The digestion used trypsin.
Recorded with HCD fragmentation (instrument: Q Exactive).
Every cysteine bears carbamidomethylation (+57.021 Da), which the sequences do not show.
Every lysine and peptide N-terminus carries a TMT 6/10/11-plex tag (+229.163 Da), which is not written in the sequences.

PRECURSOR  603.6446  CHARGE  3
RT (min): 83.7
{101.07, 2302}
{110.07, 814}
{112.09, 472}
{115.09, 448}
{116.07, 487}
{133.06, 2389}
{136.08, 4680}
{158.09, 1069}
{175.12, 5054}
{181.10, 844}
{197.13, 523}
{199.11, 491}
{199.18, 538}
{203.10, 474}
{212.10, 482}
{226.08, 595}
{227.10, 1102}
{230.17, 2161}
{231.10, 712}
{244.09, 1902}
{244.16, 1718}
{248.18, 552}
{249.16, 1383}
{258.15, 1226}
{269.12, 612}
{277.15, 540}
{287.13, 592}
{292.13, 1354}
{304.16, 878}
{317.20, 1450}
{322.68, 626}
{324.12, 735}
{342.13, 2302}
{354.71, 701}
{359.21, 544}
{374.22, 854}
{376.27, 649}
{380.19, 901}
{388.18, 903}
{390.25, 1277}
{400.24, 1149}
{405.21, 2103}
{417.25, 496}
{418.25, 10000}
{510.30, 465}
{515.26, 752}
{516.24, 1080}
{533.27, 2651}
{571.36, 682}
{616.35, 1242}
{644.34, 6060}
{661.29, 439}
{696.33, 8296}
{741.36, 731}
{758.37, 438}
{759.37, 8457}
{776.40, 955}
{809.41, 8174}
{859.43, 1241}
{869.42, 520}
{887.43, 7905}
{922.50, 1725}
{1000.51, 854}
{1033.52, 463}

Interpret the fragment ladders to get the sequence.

Given a precursor m/z of 603.6446 and a charge of 3+, the neutral mass equals 1807.912 Da.

y ions, from the C-terminus, starting at water plus a proton (19.018):
y1 175.12: +156.10 = R
y2 304.16: +129.04 = E
y3 405.21: +101.05 = T
y4 533.27: +128.06 = Q
y5 696.33: +163.06 = Y
y6 809.41: +113.08 = L/I
y7 922.50: +113.09 = L/I
Final y -> MH+: 886.42 = an unresolved gap

b ions read from the N-terminal end; the starting point is a proton (1.007):
b1 317.20: +316.19 = S with the terminal +229.16
b2 418.25: +101.05 = T
b4 644.34: +226.09 = a gap that may be E + P (this step gives no order)
b5 759.37: +115.03 = D
b6 887.43: +128.06 = Q
b7 1000.51: +113.08 = L/I

Partial sequence: ST<gap 226.09>DQLLYQTER. Any L could be I.

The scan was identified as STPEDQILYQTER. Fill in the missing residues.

PE accounts for the 226.09 gap (calc. 226.095).
Its calculated mass is 1807.915 Da, and the precursor gives 1807.912.

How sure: 0.99
Fragment annotation:
101.07	imm. Q
112.09	imm. R-NH3
136.08	imm. Y
158.09	y1-NH3
175.12	y1
181.10	int. TP-H2O
199.11	int. TP
203.10	int. TE-CO
227.10	int. PE
230.17	intact tag
231.10	int. TE
244.09	int. DQ
249.16	int. LY-CO
277.15	int. LY
287.13	y2-NH3
292.13	int. YQ
304.16	y2
317.20	b1
324.12	int. PED-H2O
342.13	int. PED
388.18	y3-NH3
390.25	a2
400.24	b2-H2O
405.21	y3
418.25	b2
515.26	y4-H2O
516.24	y4-NH3
533.27	y4
616.35	a4
644.34	b4
696.33	y5
741.36	b5-H2O
759.37	b5
809.41	y6
859.43	a6
869.42	b6-H2O
887.43	b6
922.50	y7
1000.51	b7
1033.52	y8-NH3